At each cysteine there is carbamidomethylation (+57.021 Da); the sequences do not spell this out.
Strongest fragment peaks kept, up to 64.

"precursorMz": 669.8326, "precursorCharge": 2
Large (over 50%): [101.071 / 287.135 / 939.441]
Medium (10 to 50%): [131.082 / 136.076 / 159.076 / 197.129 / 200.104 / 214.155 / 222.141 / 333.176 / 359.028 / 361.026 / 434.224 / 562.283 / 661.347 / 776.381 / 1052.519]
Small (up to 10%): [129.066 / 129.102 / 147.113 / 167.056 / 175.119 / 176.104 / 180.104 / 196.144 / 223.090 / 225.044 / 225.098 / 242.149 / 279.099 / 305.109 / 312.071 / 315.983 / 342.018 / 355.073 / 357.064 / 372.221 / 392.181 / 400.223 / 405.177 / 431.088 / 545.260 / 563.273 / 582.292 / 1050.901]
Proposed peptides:
1) SAQIYDVQTGEK (confidence 99%)
Mods: none; Theoretical neutral mass: 1337.6463 Da; Precursor mass error: +3.2 ppm; Matched intensity: 75%; Cleavages seen: 9 of 11; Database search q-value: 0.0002; Protein match: Transcriptional repressor Tup1 N-terminal domain-containing protein (BJF96_g4614, A0A2J8DQN5); Residues: 344-355; Species: Verticillium dahliae; Order not shown by the fragments: S1-A2, G10-E11
Ion assignments:
101.071 imm. Q
287.135 b3
939.441 y8
661.347 y6
131.082 a2
159.076 b2
434.224 y4
776.381 y7
136.076 imm. Y
214.155 int(QI-28)
1052.519 y9
333.176 y3
562.283 y5
200.104 int(AQ)
279.099 int(YD)
147.113 y1
545.260 y5-17
242.149 int(QI)
400.223 b4
129.102 y1-18
392.181 int(IYD)
372.221 a4

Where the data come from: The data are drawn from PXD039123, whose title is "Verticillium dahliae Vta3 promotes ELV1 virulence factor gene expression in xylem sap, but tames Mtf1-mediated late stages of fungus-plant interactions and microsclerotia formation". The analysed material came from Verticillium dahliae JR2. Mycelium grown 5 days in potato dextrose medium; protein extraction, GFP-Trap agarose pull-down, chloroform-methanol extraction, trypsin digest with RapiGest, StageTip cleanup; nanoLC-MS/MS on Q Exactive HF (HCD), MaxQuant/Perseus label-free analysis. Experimental condition: strain: JR2; material: mycelium; medium: potato dextrose medium; time: 5 days growth; extract: GFP-Trap pull-down eluate. Protease: trypsin. Run on Q Exactive HF. Where isotope peaks gave a fragment's charge, it was converted to its singly charged m/z.